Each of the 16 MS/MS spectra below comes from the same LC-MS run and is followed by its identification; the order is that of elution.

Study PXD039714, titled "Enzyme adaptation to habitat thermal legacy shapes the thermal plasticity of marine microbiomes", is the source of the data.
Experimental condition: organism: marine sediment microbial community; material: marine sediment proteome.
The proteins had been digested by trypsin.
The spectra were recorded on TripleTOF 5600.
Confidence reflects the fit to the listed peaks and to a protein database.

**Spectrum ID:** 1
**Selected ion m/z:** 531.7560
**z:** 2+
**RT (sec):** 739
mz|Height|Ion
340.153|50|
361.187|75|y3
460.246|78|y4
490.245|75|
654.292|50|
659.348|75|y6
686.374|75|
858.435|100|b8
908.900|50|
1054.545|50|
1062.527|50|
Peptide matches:
- GM(+15.99)QAAQVRGE (prob. 90%)

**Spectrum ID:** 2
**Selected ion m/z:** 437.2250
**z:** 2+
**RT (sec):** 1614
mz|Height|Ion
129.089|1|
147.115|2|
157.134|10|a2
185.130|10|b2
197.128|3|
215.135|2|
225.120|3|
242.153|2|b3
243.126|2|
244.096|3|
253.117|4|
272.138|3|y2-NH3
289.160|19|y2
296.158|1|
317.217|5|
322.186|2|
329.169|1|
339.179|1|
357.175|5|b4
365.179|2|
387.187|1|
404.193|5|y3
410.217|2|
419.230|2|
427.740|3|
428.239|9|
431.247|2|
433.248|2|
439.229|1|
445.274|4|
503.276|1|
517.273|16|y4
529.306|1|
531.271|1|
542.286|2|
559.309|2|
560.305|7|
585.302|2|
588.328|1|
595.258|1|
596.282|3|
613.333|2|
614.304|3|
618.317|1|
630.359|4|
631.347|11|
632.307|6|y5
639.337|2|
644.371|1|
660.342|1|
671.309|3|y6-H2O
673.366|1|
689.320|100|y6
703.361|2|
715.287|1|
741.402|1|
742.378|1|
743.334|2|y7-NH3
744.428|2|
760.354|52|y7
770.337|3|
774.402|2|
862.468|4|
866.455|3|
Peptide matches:
- LAGDLDNR (prob. 98%)

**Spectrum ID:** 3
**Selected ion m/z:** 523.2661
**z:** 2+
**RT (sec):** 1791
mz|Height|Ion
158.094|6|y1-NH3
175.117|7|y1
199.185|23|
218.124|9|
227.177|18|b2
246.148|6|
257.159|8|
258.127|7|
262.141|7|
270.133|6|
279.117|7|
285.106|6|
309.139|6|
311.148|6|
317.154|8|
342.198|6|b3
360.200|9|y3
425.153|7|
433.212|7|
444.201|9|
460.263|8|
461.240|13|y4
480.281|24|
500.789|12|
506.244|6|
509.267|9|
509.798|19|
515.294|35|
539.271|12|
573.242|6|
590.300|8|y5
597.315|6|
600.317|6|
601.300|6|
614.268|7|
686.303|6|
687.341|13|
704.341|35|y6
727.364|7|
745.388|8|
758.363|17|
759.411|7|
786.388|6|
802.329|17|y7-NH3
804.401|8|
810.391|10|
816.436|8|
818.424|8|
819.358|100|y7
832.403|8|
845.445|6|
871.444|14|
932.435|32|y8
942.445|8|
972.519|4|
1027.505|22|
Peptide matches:
- LLDNETNAR (prob. 99%)

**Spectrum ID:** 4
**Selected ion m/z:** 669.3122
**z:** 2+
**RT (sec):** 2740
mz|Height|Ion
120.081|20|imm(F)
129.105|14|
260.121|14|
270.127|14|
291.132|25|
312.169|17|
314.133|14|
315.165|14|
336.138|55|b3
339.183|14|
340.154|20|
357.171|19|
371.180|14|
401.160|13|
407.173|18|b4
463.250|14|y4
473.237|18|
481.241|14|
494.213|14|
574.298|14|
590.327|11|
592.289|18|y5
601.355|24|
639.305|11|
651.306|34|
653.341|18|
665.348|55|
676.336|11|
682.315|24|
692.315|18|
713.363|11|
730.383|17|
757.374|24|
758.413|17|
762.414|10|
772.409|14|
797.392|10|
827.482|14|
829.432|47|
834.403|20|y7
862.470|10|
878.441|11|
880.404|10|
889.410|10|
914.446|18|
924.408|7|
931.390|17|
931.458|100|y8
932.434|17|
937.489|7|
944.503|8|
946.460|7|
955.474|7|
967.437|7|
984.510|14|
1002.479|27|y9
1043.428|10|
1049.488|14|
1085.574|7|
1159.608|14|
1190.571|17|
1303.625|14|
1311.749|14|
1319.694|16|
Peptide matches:
- FGMAPNQETNTK (prob. 90%)

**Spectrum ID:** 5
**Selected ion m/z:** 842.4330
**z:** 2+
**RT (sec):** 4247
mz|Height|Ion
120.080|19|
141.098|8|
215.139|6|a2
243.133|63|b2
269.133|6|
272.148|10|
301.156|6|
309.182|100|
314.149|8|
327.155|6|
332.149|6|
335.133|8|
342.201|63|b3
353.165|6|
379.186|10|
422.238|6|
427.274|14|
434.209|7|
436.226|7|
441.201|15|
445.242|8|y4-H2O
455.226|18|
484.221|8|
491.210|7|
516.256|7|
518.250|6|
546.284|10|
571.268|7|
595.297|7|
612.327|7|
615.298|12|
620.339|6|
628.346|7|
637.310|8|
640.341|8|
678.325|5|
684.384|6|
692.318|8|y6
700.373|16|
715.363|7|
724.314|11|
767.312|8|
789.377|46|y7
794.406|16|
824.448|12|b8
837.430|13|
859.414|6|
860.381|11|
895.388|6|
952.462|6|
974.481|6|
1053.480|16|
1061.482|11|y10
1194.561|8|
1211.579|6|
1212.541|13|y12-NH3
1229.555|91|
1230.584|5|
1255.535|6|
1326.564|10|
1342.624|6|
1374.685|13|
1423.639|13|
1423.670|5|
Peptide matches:
- LEVIPASNAPNDQTSK (prob. 90%)

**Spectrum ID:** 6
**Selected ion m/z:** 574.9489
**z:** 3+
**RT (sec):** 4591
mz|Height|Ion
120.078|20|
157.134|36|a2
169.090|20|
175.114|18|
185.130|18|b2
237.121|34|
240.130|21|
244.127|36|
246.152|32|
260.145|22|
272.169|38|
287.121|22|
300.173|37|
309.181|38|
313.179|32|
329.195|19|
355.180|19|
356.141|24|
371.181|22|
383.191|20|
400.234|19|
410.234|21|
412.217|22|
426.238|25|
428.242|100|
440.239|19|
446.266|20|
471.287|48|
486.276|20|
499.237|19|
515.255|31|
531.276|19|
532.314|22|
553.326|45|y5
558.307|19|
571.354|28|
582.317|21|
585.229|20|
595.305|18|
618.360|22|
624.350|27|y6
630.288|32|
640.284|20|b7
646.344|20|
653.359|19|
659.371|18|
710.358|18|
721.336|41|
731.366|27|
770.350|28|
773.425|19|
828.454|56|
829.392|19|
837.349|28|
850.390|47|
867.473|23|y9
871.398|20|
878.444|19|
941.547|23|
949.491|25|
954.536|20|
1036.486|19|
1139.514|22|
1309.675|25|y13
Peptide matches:
- ALGGDPEESGSVAGALHR (prob. 90%)

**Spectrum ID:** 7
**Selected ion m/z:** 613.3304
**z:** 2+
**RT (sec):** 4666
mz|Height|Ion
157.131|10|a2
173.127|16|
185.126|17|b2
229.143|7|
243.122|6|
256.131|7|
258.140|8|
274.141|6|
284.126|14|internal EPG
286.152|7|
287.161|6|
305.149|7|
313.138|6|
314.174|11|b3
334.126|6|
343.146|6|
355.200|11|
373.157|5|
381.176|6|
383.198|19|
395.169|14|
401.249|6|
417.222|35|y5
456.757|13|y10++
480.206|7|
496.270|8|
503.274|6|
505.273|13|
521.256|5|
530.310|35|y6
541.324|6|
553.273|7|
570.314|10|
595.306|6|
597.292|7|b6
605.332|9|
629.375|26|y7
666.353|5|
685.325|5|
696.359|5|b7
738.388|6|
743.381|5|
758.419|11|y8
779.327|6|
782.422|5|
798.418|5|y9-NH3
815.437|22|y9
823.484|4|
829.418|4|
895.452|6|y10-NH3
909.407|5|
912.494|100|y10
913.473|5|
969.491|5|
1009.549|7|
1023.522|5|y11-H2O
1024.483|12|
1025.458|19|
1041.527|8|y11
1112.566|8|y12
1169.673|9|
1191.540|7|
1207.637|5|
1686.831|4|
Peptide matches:
- LAEPGEVLGAGGR (prob. 99%)

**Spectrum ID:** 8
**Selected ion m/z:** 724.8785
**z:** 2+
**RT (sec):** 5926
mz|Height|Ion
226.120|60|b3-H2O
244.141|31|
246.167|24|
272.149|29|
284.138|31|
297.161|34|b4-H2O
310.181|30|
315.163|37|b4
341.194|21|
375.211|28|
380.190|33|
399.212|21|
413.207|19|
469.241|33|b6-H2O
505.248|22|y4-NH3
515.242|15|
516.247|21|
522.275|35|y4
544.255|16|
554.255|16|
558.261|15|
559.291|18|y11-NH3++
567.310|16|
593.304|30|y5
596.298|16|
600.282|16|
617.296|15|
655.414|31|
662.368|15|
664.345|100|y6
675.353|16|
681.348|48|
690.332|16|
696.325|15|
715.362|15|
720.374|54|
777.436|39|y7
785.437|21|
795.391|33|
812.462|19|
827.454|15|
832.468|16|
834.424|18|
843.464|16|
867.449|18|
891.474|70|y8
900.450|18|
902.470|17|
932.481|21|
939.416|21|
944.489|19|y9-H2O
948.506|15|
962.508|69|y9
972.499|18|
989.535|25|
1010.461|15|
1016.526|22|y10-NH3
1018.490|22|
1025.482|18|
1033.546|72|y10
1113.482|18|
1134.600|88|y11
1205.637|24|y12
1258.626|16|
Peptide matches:
- ATAATAANLAAFEAR (prob. 99%)

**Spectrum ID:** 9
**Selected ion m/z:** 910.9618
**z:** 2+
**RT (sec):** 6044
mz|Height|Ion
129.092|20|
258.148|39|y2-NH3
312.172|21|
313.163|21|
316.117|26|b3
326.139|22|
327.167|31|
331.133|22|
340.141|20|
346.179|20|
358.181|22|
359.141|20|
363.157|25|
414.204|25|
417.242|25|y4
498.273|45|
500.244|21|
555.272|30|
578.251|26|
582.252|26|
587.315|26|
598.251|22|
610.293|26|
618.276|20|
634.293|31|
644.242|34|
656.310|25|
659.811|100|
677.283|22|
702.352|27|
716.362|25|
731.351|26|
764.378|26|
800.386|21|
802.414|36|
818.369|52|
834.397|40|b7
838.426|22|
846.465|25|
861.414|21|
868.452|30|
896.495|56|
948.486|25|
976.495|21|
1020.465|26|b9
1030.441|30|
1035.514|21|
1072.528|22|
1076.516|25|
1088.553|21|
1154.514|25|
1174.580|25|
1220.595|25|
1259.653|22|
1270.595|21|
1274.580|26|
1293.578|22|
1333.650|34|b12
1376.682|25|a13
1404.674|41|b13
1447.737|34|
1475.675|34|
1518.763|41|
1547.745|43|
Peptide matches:
- ADEAYRKADEALAAAQK (prob. 90%)

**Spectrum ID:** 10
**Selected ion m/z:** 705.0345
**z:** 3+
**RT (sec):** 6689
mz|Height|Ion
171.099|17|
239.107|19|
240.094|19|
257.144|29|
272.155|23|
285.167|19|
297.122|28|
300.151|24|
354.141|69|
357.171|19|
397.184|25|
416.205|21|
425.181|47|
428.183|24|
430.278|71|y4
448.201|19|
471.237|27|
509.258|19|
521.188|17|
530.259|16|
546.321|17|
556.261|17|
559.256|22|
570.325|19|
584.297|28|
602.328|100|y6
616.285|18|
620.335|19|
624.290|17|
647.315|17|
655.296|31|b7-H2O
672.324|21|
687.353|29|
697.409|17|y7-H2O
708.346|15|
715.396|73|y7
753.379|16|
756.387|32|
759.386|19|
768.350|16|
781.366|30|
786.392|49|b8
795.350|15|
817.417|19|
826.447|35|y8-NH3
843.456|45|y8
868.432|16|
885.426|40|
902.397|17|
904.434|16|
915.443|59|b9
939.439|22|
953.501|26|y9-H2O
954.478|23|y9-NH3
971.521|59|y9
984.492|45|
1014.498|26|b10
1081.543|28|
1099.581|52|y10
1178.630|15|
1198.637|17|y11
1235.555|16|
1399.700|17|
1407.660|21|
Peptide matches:
- VQGADTTLEVQQQLGDGVVR (prob. 90%)

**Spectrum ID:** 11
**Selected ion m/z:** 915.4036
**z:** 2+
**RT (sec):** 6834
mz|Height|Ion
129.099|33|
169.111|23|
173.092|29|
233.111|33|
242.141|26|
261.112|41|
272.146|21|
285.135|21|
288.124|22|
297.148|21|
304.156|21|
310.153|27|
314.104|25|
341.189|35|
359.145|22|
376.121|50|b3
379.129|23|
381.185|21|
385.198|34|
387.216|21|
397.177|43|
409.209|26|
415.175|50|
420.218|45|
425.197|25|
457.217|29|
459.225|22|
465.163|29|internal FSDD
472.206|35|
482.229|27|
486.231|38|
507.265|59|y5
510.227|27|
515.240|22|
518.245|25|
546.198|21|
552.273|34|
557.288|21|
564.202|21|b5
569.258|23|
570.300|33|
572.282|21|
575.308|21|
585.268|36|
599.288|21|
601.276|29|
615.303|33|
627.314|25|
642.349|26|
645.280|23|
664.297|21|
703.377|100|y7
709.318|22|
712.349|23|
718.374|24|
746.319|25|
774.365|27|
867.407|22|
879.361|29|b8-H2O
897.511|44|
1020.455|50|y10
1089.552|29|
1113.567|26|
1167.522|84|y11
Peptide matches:
- MEDSTVFSDDPVSMAAK (prob. 90%)

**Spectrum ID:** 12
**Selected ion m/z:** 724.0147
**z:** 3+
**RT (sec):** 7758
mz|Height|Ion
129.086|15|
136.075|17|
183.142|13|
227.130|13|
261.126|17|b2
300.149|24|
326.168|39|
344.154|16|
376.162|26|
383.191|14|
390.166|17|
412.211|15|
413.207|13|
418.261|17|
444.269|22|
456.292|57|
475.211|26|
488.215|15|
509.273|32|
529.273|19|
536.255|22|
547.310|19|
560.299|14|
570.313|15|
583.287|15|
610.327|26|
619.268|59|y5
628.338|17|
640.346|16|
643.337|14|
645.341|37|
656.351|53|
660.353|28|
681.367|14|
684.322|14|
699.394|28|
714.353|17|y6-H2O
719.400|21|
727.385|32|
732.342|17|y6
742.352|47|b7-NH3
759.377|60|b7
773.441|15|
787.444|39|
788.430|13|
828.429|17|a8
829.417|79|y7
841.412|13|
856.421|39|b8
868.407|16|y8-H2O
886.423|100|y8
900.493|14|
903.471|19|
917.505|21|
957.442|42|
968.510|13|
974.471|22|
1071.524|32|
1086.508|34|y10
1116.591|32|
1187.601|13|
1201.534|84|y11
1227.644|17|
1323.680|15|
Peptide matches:
- IM(+15.99)DVLGNPIDEAGPIGEEER (prob. 90%)

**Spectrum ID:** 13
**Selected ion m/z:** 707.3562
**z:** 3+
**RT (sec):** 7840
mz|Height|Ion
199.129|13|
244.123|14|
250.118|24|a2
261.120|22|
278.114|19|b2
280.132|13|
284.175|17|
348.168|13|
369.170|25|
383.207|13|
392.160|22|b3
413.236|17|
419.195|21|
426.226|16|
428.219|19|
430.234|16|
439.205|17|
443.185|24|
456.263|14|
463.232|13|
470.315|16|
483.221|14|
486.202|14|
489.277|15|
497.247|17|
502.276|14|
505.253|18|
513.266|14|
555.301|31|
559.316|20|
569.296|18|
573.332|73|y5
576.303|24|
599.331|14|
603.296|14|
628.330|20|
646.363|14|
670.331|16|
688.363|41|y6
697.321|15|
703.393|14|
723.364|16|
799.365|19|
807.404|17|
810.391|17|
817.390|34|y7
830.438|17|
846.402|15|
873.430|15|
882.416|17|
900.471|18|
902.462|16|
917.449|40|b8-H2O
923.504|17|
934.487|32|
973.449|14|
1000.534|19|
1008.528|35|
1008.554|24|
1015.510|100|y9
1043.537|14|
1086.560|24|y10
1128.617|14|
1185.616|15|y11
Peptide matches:
- NYNIESLTVAPTEDPTLSR (prob. 90%)

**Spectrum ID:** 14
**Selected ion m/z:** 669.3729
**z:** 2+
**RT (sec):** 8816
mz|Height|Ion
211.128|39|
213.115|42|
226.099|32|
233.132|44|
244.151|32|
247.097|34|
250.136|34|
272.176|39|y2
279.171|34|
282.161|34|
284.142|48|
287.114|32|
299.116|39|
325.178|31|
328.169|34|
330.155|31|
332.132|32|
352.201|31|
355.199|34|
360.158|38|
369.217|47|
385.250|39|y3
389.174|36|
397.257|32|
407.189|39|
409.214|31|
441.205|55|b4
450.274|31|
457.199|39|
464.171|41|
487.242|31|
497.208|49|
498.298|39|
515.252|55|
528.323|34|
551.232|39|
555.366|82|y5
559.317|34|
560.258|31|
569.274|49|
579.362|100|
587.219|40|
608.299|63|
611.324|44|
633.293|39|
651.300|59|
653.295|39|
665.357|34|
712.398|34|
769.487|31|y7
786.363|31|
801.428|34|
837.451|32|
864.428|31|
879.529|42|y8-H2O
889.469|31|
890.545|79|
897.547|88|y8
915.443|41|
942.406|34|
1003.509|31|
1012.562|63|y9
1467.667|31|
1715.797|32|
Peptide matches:
- DPLDQTIGLIPR (prob. 99%)

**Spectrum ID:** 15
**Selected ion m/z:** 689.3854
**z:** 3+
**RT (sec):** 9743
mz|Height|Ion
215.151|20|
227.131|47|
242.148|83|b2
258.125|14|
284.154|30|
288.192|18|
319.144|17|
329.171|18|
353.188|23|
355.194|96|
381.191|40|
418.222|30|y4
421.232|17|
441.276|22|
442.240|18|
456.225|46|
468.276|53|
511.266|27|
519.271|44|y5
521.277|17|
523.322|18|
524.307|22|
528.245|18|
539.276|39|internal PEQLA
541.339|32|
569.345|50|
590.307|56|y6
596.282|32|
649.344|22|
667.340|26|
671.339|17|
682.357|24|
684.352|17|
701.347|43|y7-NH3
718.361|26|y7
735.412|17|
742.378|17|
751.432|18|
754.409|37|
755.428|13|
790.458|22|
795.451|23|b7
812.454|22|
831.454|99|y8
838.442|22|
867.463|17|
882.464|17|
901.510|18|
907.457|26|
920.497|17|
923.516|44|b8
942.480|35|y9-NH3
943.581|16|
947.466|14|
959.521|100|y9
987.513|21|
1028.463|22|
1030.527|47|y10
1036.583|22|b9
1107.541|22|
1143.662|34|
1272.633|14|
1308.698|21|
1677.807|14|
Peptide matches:
- LQLLTPEQLAQLQATAEAK (prob. 99%)

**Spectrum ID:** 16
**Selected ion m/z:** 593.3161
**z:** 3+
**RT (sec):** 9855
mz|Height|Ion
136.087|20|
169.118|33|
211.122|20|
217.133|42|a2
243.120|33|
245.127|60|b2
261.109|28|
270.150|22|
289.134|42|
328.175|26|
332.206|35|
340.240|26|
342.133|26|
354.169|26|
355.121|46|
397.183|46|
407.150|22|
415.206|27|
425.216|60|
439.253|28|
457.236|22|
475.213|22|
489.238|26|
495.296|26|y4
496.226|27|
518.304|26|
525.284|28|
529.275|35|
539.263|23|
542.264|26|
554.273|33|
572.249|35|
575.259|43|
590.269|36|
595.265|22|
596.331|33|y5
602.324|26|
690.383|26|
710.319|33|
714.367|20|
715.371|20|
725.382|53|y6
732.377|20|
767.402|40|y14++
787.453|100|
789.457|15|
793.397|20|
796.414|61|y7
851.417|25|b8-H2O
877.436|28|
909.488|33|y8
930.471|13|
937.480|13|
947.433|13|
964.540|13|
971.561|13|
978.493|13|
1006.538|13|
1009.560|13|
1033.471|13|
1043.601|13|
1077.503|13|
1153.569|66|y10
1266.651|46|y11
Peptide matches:
- MIAPVLDEIAETYKGK (prob. 99%)